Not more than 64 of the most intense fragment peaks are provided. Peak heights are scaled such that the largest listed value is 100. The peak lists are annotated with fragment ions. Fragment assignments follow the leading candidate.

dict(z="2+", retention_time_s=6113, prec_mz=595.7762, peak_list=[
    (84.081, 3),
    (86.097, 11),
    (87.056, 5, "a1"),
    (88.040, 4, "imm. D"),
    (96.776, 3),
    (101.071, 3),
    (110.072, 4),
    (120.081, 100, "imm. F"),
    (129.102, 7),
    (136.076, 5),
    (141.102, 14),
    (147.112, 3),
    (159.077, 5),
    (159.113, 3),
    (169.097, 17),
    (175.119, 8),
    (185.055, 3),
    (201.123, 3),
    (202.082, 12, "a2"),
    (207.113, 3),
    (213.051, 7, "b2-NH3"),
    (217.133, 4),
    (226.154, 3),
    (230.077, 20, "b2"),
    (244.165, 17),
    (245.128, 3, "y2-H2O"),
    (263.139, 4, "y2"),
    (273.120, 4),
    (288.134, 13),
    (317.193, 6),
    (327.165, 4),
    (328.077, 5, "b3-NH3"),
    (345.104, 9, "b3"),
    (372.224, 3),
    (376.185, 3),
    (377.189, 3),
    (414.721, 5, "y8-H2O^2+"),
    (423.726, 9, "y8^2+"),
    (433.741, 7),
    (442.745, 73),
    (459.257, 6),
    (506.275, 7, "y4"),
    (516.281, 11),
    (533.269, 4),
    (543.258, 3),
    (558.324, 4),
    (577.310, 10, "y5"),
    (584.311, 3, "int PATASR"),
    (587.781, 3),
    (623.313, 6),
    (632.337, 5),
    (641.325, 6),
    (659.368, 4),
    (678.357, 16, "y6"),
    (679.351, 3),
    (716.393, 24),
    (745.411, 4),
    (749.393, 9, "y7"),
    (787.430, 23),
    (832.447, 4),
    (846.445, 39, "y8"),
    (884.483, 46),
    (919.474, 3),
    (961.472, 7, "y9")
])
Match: NDDPATASRPF (confident)
Chemical formula: C50H75N15O19
Theoretical neutral mass: 1189.5364 Da
Precursor mass error: +1.2 ppm
Bonds covered: 7 of 10
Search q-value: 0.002
Observed mass: 1189.538 Da
Termini: one end was not made by the enzyme
Residues whose order the peaks leave open: N1-D2, S8-R9, P10-F11

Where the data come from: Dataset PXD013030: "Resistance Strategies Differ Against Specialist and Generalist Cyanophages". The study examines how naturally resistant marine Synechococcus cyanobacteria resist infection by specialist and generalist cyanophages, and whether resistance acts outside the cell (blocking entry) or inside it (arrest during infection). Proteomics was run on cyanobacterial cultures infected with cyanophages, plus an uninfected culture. Conditions of this sample: organism: Synechococcus; treatment: cyanophage infection. The digest was prepared with trypsin. Peptides were fragmented with HCD and the spectra were recorded on Q Exactive.